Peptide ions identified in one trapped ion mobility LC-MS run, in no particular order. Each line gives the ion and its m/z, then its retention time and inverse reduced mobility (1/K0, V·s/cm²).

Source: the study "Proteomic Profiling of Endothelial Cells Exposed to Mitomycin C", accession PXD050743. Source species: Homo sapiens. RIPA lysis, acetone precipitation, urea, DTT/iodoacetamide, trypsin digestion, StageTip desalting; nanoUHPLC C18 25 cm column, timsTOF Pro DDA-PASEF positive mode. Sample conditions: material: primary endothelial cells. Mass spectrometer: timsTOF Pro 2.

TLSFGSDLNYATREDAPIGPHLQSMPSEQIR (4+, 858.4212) RT 45.2 min; 1/K0 = 0.971
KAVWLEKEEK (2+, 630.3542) RT 10.3 min; 1/K0 = 0.943
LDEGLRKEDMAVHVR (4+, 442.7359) RT 15.5 min; 1/K0 = 0.759
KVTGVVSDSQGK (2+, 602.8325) RT 7.0 min; 1/K0 = 0.915
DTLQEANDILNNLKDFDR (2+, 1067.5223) RT 57.8 min; 1/K0 = 1.208
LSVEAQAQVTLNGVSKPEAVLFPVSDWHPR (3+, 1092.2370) RT 54.5 min; 1/K0 = 1.258
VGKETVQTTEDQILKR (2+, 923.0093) RT 18.7 min; 1/K0 = 1.124
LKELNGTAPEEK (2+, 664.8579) RT 9.6 min; 1/K0 = 0.958
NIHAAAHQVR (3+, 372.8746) RT 5.8 min; 1/K0 = 0.722
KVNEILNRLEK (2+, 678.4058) RT 18.6 min; 1/K0 = 1.001
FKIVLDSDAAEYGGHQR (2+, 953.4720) RT 26.3 min; 1/K0 = 1.222
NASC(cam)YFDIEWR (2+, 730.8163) RT 44.3 min; 1/K0 = 0.967
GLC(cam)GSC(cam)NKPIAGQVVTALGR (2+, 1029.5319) RT 31.3 min; 1/K0 = 1.206
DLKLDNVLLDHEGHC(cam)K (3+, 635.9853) RT 29.3 min; 1/K0 = 0.900
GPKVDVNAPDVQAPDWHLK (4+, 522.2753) RT 32.9 min; 1/K0 = 0.847
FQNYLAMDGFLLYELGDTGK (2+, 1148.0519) RT 62.0 min; 1/K0 = 1.249
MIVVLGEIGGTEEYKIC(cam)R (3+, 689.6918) RT 45.7 min; 1/K0 = 0.920
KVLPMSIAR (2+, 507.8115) RT 19.6 min; 1/K0 = 0.825
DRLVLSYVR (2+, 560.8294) RT 25.3 min; 1/K0 = 0.901
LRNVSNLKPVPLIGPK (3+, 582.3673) RT 28.2 min; 1/K0 = 0.934
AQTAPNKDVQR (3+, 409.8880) RT 5.8 min; 1/K0 = 0.749
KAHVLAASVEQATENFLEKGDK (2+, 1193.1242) RT 37.6 min; 1/K0 = 1.395
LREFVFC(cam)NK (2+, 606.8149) RT 22.4 min; 1/K0 = 0.907
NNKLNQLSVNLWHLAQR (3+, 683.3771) RT 44.3 min; 1/K0 = 0.945
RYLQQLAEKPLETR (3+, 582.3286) RT 20.2 min; 1/K0 = 0.886
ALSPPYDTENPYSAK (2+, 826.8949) RT 23.7 min; 1/K0 = 1.036
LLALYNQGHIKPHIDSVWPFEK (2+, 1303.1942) RT 47.5 min; 1/K0 = 1.368
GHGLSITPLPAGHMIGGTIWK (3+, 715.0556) RT 46.7 min; 1/K0 = 0.894
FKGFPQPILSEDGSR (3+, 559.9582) RT 33.6 min; 1/K0 = 0.781
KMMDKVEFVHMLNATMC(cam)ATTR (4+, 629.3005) RT 43.5 min; 1/K0 = 0.867
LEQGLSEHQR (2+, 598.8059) RT 7.3 min; 1/K0 = 0.937
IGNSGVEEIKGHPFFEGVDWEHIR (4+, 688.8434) RT 43.0 min; 1/K0 = 0.945
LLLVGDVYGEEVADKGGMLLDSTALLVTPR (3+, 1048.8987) RT 61.7 min; 1/K0 = 1.303
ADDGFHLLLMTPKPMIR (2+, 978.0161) RT 50.9 min; 1/K0 = 1.226
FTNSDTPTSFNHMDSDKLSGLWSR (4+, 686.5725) RT 38.8 min; 1/K0 = 0.898
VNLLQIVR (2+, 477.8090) RT 43.6 min; 1/K0 = 0.821
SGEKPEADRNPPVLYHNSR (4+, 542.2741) RT 10.5 min; 1/K0 = 0.841
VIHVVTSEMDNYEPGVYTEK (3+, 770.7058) RT 31.6 min; 1/K0 = 0.934
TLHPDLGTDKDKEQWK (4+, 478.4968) RT 14.1 min; 1/K0 = 0.775
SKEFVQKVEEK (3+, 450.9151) RT 8.3 min; 1/K0 = 0.773
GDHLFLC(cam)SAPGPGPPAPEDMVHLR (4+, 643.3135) RT 44.0 min; 1/K0 = 0.928
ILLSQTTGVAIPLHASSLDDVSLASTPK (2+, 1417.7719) RT 53.3 min; 1/K0 = 1.422
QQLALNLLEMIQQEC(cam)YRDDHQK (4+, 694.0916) RT 56.1 min; 1/K0 = 0.895
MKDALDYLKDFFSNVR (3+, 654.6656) RT 61.2 min; 1/K0 = 0.855
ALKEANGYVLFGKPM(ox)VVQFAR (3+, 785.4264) RT 43.4 min; 1/K0 = 1.047
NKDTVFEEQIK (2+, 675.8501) RT 16.5 min; 1/K0 = 0.954
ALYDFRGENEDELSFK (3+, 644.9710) RT 36.5 min; 1/K0 = 0.834
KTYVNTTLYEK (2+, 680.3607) RT 14.7 min; 1/K0 = 0.979
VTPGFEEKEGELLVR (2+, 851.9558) RT 29.7 min; 1/K0 = 1.125
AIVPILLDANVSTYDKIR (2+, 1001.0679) RT 53.5 min; 1/K0 = 1.253
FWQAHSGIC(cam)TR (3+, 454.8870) RT 16.0 min; 1/K0 = 0.741
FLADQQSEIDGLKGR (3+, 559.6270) RT 23.8 min; 1/K0 = 0.857
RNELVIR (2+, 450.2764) RT 11.5 min; 1/K0 = 0.797
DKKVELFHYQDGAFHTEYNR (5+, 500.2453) RT 24.7 min; 1/K0 = 0.857
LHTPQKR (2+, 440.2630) RT 3.6 min; 1/K0 = 0.771
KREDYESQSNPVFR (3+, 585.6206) RT 12.6 min; 1/K0 = 0.803
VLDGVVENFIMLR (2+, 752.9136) RT 59.4 min; 1/K0 = 1.016
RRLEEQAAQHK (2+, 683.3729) RT 5.2 min; 1/K0 = 0.955